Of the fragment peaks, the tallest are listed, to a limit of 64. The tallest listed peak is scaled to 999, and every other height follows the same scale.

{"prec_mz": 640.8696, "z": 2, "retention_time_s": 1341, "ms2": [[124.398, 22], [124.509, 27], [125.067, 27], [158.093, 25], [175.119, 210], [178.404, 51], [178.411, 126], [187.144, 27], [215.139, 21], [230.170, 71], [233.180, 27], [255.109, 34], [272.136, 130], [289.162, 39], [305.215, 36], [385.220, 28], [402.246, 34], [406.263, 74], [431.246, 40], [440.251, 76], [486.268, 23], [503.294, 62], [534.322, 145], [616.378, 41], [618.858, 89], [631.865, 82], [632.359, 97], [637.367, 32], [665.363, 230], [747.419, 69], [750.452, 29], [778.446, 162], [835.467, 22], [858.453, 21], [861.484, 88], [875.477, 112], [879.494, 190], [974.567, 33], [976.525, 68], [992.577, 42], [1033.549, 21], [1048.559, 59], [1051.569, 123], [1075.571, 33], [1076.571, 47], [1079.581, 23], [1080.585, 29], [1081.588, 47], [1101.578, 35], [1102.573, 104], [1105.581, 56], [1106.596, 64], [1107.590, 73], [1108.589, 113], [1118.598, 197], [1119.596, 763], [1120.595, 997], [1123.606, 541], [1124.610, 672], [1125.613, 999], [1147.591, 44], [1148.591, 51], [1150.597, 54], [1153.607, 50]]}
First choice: [TMTpro]-TQMITINR
Reliability: high
Mods: a TMTpro tag on the N-terminus
Formula: C48[13C]7H98N14[15N]2O16S
Monoisotopic mass: 1279.7243 Da
Share of listed intensity explained: 26%
Bonds covered: 7 of 7
Neutral mass: 1279.725 Da
Fragment matches: {"b3": 665.363, "y1": 175.119, "b5": 879.494, "b4": 778.446, "b2": 534.322, "y2-NH3": 272.136, "y7": 875.477, "p-NH3²⁺": 632.359, "b5-H2O": 861.484, "p-H2O²⁺": 631.865, "b1": 406.263, "y6": 747.419, "y4": 503.294, "b6": 992.577, "y5": 616.378, "y2": 289.162, "cleaved tag": 305.215, "y3": 402.246, "b6-H2O": 974.567, "a3": 637.367, "a4": 750.452, "y3-NH3": 385.220, "y1-NH3": 158.093, "y4-NH3": 486.268, "y7-NH3": 858.453}

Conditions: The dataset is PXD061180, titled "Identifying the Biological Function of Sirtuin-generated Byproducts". The sample under study is from Homo sapiens. Sample details: strain: HCT116; material: cell lysate; extract: soluble fraction after 48-58 °C heat gradient; multiplexed treatments: water control, O-acetyl-ADP-ribose, ADP-ribose, nicotinamide, NAD, AMP (1 mM each). Proteins were cut into peptides with trypsin. MS/MS on Orbitrap Fusion Lumos, fragmentation by HCD.